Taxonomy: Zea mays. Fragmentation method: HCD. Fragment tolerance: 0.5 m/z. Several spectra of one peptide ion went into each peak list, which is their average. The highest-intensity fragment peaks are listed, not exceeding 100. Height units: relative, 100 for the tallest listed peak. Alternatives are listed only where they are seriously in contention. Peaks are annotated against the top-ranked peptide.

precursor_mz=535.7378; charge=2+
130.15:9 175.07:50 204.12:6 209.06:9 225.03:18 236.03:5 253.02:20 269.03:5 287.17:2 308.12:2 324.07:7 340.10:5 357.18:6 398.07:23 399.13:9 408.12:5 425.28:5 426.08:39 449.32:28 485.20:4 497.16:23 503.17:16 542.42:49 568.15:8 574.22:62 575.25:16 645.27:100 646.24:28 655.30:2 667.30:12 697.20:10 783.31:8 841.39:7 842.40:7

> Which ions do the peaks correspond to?
175.07 y1; 503.17 y4; 574.22 y5; 645.27 y6; 449.32 y8++; 426.08 b3; 497.16 b4; 568.15 b5; 697.20 b6; 357.18 y3-NH3; 485.20 y4-H2O; 408.12 b3-H2O; 398.07 a3; 575.25 y5 13C; 646.24 y6 13C

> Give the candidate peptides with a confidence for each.
[Acetyl]-MDHAAEAQR (0.99)